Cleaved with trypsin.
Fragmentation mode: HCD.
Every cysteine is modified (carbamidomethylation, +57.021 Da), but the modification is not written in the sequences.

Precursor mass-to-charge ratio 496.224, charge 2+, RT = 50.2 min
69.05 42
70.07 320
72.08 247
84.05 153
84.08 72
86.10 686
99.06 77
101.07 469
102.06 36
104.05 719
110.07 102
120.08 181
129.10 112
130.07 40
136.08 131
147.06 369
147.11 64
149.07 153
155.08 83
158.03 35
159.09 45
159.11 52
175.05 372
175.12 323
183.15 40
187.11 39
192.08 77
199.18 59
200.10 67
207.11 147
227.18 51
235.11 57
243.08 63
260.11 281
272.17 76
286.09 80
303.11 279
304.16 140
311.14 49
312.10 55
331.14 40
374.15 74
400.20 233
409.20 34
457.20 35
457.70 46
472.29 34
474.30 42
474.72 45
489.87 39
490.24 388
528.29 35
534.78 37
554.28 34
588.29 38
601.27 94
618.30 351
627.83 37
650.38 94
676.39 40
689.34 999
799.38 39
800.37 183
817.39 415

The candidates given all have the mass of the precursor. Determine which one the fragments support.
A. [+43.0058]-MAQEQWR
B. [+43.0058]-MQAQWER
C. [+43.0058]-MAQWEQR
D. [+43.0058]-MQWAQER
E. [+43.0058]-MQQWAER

B
How many b and y ions match? 6 for A, 10 for B, 6 for C, 7 for D and 7 for E.

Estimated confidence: almost certain
What each peak is: 84.05 -> immonium E-H2O, 101.07 -> immonium Q, 102.06 -> immonium E, 104.05 -> immonium M, 147.06 -> a1, 159.09 -> immonium W, 175.05 -> b1, 175.12 -> y1, 200.10 -> internal QA, 286.09 -> b2-NH3, 303.11 -> b2, 304.16 -> y2, 374.15 -> b3, 400.20 -> y6-H2O++, 409.20 -> y6++, 490.24 -> y3, 601.27 -> y4-NH3, 618.30 -> y4, 689.34 -> y5, 799.38 -> y6-H2O, 800.37 -> y6-NH3, 817.39 -> y6